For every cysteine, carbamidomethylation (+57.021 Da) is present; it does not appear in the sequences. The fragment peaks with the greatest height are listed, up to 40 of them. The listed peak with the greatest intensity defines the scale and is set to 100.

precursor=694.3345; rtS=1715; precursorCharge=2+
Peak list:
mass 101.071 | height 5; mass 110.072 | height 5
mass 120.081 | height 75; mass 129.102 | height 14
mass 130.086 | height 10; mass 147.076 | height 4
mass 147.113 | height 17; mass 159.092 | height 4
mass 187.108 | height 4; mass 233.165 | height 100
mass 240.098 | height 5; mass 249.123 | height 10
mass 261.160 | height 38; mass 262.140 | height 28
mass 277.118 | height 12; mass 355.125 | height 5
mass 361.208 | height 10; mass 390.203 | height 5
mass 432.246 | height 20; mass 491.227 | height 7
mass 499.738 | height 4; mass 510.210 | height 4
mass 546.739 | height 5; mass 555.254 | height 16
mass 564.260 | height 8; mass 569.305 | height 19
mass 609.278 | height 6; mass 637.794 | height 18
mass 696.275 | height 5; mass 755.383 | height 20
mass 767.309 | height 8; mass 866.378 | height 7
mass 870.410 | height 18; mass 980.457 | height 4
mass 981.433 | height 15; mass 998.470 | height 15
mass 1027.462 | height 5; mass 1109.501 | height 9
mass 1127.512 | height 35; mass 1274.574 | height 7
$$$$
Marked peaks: 147.113 y1 +K, 262.140 y2 +D, 361.208 y3 +V, 432.246 y4 +A, 569.305 y5 +H, 755.383 y6 +W, 870.410 y7 +D, 998.470 y8 +Q, 499.738 y8^2+, 1127.512 y9 +E, 564.260 y9^2+, 1274.574 y10 +F, 637.794 y10^2+, 261.160 b2 +LF, 390.203 b3 +E, 1027.462 b8, 129.102 y1-18, 130.086 y1-17, 980.457 y8-18, 491.227 y8-17^2+, 1109.501 b9-17, 555.254 b9-17^2+, 233.165 a2, 249.123 internal-FE-28, 277.118 internal-FE, 510.210 internal-DWHA, 101.071 imm. Q, 110.072 imm. H, 120.081 imm. F, 159.092 imm. W
Potential peptides:
- LFEQDWHAVDK - 99%
PTMs: none
Molecular formula: C64H90N16O19
Monoisotopic mass: 1386.6568 Da
Backbone bonds with an ion: 10 of 10
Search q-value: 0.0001
Source protein: Uncharacterized protein (MXAN_6084, Q1CZF4)
Residues: 84-94
Order not fixed by the main ion series: none

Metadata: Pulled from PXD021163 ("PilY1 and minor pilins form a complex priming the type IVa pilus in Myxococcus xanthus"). Sample organism: Myxococcus xanthus DK 1622. Digestion was done with trypsin. The spectra were recorded on Q Exactive.